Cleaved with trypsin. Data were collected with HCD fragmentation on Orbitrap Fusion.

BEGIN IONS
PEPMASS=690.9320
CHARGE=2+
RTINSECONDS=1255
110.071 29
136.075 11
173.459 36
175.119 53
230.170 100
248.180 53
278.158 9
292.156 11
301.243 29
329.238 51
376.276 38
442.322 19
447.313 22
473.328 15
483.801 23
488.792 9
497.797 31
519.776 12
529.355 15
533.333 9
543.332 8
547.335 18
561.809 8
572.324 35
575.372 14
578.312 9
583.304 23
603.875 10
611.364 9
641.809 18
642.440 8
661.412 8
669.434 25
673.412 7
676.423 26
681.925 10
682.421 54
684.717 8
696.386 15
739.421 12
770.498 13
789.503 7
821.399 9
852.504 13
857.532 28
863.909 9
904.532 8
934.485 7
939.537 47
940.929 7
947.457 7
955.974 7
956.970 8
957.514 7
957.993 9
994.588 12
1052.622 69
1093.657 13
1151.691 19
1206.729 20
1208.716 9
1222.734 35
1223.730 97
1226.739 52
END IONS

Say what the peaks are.
  110.071 imm(H)
  175.119 y1
  230.170 intact tag
  301.243 a1
  329.238 b1
  442.322 b2
  488.792 b7-18(2+)
  497.797 b7(2+)
  529.355 b3
  547.335 b8(2+)
  603.875 b9(2+)
  611.364 y5
  642.440 b4
  681.925 p-18(2+)
  682.421 p-17(2+)
  739.421 y6
  770.498 b5
  852.504 y7
  857.532 b6
  939.537 y8
  994.588 b7
  1052.622 y9
  1093.657 b8

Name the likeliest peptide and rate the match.
[TMT6plex]-VLSIQSHVIR 99%

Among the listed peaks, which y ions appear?
y1, y5, y6, y7, y8 and y9.

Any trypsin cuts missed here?
Count: 0.